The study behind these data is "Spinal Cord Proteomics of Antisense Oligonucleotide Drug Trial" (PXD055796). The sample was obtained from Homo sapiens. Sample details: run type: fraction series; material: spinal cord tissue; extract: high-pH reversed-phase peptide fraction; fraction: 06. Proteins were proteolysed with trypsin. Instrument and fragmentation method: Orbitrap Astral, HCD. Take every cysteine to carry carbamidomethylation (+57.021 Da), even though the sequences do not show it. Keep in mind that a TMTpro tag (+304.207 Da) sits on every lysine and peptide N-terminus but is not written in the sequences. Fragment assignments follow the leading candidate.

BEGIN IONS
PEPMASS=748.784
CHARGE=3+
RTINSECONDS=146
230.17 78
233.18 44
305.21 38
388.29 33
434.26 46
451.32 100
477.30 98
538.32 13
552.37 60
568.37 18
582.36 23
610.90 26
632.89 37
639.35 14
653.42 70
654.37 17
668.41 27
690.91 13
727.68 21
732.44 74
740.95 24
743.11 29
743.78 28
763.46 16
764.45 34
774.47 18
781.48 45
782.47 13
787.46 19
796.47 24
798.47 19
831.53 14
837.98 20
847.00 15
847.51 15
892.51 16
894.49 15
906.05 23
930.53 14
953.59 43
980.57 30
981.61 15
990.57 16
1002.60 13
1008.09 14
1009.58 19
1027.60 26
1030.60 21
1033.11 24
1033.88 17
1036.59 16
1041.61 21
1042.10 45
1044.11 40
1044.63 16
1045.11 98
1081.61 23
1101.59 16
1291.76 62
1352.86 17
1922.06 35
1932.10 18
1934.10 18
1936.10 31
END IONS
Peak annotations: 451.32 [y1], 477.30 [b3^2+], 732.44 [b8^2+], 653.42 [y3], 1291.76 [y9], 552.37 [y2], 434.26 [b1], 781.48 [y4], 953.59 [b3], 305.21 [intact tag], 632.89 [b6^2+], 764.45 [y4-NH3], 980.57 [y6], 743.11 [precursor-NH3^3+], 668.41 [b7^2+], 796.47 [b9^2+], 1081.61 [y7], 906.05 [y11^2+], 582.36 [b5^2+], 837.98 [b10-H2O^2+], 787.46 [b9-H2O^2+], 892.51 [y5-NH3], 763.46 [y4-H2O], 847.00 [b10^2+]
Suggested sequence: ESKPLTAQQTTK [99%]
Mods: only the fixed ones; Molecular formula: C80[13C]21H173N19[15N]6O30; Intensity explained: 50%; Bonds covered: 9 of 11; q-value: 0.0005; Observed mass: 2243.330 Da